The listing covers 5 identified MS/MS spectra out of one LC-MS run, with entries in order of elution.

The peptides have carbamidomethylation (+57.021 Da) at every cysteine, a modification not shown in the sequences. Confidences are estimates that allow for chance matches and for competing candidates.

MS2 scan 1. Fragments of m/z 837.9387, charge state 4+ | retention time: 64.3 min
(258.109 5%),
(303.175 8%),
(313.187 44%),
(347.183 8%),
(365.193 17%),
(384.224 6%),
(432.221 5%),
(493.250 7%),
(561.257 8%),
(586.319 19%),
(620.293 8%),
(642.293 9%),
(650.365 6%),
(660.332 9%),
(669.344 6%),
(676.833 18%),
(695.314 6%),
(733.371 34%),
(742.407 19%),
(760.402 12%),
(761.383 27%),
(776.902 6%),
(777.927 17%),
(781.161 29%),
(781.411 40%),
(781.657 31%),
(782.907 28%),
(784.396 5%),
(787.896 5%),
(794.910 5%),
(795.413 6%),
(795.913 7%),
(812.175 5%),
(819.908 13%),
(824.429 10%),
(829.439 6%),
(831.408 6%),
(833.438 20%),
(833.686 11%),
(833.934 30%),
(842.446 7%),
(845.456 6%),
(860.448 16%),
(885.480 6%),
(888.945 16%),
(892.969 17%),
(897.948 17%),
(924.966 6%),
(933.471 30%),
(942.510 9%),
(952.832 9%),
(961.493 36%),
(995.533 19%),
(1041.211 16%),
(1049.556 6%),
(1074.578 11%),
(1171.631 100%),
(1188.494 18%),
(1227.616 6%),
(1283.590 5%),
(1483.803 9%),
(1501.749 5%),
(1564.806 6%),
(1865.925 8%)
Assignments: 1171.63: y10; 313.19: internal PSK; 781.41: y28^4 M+1; 961.49: y8; 733.37: b13^2; 781.66: y28^4 M+2; 833.93: y15-17^2; 933.47: b17^2; 781.16: y28^4; 782.91: b14^2; 761.38: y6; 833.44: b15^2; 995.53: y27^3; 742.41: y13^2; 586.32: y10^2; 676.83: b12^2; 777.93: y14^2; 897.95: b16^2; 892.97: y16^2; 365.19: b3; 1041.21: y28^3; 860.45: y7; 888.95: b16-18^2; 1074.58: y9; 833.69: precursor-17^4; 824.43: b15-18^2; 952.83: y26^3; 1483.80: y13; 660.33: y5; 942.51: y17^2; 303.18: y2; 620.29: b11^2; 347.18: b3-18; 561.26: y4; 1865.93: b17; 493.25: b4; 842.45: y15^2; 384.22: internal APSK; 695.31: b6; 924.97: b17-17^2; 1564.81: b14; 885.48: y24^3; 650.37: y11^2; 432.22: y3; 258.11: internal EQ
Proposed sequence: NLHQSN[+0.9840]TSRAELLVTEAPSKPITVTVEEQR - 95%
Precursor error: -1.9 ppm

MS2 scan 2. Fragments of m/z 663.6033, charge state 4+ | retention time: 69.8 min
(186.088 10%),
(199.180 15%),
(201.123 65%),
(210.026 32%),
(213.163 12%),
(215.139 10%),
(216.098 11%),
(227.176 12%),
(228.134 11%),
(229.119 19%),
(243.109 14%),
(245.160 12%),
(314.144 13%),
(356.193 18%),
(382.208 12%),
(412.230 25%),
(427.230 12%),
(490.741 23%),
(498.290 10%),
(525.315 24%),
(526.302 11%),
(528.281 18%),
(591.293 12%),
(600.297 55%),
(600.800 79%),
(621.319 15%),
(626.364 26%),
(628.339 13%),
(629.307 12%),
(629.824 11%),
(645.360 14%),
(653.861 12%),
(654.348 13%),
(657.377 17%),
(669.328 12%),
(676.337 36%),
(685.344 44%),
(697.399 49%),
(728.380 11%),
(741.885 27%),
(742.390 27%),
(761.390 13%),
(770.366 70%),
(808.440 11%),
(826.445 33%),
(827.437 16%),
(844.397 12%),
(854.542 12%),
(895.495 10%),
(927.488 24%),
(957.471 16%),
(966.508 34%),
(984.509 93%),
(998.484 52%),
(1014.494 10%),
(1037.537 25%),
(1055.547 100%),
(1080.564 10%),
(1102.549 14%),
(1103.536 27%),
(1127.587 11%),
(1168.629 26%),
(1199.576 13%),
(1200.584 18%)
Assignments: 1055.55: y11; 984.51: y10; 201.12: y2-17; 697.40: y7; 685.34: b14^2; 676.34: b14-18^2; 966.51: y10-18; 826.45: y8; 742.39: b15^2 M+1; 741.89: b15^2; 626.36: y6; 1168.63: y12; 1037.54: y11-18; 412.23: y4; 525.32: y5; 927.49: y9; 528.28: y11^2; 356.19: b4; 827.44: y25^3; 199.18: internal LL-28; 621.32: b13^2; 243.11: internal GGQ; 314.14: internal GGQA; 227.18: internal LL; 427.23: b5; 228.13: b3; 526.30: b6; 216.10: internal SQ; 215.14: internal TL; 186.09: internal GQ
Proposed sequence: LGGQAVGTRDQASQLLAGTEATLGHAK isolated at M+1 - 90%

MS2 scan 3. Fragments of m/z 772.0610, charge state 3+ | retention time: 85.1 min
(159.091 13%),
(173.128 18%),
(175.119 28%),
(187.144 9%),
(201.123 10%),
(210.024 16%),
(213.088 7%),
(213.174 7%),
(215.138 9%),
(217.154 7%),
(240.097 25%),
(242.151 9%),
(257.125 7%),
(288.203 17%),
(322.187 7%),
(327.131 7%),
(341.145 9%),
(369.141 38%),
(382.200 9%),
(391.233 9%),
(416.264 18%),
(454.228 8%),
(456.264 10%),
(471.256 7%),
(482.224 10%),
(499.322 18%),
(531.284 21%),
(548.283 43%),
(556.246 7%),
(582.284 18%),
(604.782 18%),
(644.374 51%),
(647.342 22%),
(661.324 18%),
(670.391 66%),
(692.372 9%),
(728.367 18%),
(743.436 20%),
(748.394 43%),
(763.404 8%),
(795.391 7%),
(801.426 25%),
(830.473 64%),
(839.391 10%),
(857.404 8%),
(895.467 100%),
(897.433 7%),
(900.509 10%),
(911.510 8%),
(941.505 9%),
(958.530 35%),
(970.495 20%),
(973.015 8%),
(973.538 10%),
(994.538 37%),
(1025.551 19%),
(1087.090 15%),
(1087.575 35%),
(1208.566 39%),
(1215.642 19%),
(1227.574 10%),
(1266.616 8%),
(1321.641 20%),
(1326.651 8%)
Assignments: 830.47: y7; 644.37: y5; 369.14: b3-18; 1087.58: y9; 958.53: y8; 175.12: y1; 240.10: b2-18; 531.28: y4; 970.50: b8; 743.44: y6; 1215.64: y10; 416.26: y3; 288.20: y2; 482.22: b4-18; 839.39: b7-18; 941.51: y8-17; 1326.65: y11-17; 857.40: b7; 471.26: y8-17^2
Proposed sequence: EQELQQTLQQEQSVLDQLR isolated at M+1 - 90%
Probably mixed in: AELQHIATDDNLVFTVPEFR [z=3] - 322.19: y2; 548.28: y4; 692.37: b6; 895.47: y7; 994.54: y8; 1321.64: b12

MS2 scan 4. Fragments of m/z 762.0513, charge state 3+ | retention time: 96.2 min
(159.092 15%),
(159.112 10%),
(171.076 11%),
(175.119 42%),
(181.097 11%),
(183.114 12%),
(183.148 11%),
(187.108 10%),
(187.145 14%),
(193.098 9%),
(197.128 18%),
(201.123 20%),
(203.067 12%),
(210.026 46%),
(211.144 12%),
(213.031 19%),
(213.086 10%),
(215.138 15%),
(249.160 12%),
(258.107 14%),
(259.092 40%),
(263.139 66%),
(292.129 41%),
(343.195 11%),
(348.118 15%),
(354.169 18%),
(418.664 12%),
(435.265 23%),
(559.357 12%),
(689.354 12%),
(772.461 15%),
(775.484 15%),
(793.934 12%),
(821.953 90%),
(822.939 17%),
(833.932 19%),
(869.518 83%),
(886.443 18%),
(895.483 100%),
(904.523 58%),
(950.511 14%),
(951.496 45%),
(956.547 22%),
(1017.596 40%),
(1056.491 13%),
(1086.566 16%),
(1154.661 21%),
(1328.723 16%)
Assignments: 895.48: y17^2; 821.95: y16^2; 904.52: y8; 175.12: y1; 1017.60: y9; 1154.66: y10; 1328.72: y12; 775.48: y7; 348.12: b3-18; 950.51: y18-18^2; 203.07: b2
Proposed sequence: DSYQFGGSLSSHLEFVGILAR isolated at M+1 - 90%

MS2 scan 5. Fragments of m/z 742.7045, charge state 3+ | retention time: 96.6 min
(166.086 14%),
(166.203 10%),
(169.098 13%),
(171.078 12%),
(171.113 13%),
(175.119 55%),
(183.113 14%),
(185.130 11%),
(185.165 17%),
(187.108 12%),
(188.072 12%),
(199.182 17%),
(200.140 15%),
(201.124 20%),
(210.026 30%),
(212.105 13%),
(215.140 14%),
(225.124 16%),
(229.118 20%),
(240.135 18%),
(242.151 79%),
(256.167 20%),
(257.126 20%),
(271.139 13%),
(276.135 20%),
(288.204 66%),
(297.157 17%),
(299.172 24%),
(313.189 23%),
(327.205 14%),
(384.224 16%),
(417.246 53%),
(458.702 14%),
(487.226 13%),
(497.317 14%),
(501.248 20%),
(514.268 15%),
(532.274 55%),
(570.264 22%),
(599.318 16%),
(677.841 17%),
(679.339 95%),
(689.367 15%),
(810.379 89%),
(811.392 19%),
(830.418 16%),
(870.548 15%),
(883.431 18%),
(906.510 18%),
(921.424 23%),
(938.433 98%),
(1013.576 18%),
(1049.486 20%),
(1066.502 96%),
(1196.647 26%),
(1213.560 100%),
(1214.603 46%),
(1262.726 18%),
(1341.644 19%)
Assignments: 1213.56: y9; 938.43: y7; 1066.50: y8; 679.34: y5; 810.38: y6; 242.15: b2; 288.20: y2; 175.12: y1; 532.27: y4; 417.25: y3; 313.19: b3; 921.42: y7-17; 1049.49: y8-17; 276.14: internal QF; 257.13: internal QQ; 256.17: internal AAL; 1341.64: y10; 225.12: b2-17; 384.22: b4; 514.27: y4-18; 327.21: internal AALA; 497.32: b5; 271.14: internal QAA; 185.13: internal AL
Proposed sequence: LQAALASTQQFQQMFDELR isolated at M+1 - 90%

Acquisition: Derived from Homo sapiens. Conditions of this sample: material: lung tissue; clinical group: adjacent non-malignant lung tissue; method: nanoLC-MS/MS, Q Exactive Plus, data-dependent, label-free. Protein cleavage by trypsin. The fragmentation method was HCD.